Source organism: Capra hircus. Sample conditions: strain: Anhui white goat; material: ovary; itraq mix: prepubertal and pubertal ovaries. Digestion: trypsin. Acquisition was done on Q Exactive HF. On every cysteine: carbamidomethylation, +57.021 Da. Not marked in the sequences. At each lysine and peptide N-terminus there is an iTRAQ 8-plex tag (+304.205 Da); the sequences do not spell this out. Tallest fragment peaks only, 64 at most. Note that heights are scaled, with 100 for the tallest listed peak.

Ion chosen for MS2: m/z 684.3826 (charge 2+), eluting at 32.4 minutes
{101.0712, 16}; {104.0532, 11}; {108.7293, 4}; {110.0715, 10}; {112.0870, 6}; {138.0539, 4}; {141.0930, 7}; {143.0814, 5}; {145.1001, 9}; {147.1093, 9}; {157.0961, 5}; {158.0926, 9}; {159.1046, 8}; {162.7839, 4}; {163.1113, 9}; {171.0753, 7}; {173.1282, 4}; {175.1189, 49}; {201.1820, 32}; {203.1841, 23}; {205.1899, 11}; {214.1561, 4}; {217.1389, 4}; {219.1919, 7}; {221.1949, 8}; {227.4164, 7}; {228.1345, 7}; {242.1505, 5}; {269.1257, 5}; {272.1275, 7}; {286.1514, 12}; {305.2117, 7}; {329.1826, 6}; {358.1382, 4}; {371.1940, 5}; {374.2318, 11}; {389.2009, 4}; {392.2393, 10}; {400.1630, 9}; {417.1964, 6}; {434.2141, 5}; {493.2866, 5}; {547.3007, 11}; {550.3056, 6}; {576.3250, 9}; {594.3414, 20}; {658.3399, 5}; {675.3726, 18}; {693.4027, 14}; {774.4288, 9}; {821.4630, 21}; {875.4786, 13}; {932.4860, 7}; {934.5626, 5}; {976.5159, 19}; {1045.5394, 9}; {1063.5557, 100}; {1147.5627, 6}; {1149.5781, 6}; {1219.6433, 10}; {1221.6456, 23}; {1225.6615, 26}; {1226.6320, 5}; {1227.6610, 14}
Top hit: STTVQLMQR
Match confidence: confident
PTMs: only the fixed ones | Formula: C50[13C]7H102N17[15N]O18S | Monoisotopic mass: 1366.7545 Da | Matched intensity: 39% | Backbone bonds with an ion: 7 of 8 | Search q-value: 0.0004 | Measured neutral mass: 1366.751 Da
Matched peaks: 101.0712 [imm Q]; 104.0532 [imm M]; 112.0870 [imm R-NH3]; 158.0926 [y1-NH3]; 175.1189 [y1]; 286.1514 [y2-NH3]; 305.2117 [tag ion]; 329.1826 [internal-TVQ]; 392.2393 [b1]; 417.1964 [y3-NH3]; 434.2141 [y3]; 493.2866 [b2]; 547.3007 [y4]; 576.3250 [b3-H2O]; 594.3414 [b3]; 658.3399 [y5-NH3]; 675.3726 [y5]; 693.4027 [b4]; 774.4288 [y6]; 821.4630 [b5]; 875.4786 [y7]; 934.5626 [b6]; 976.5159 [y8]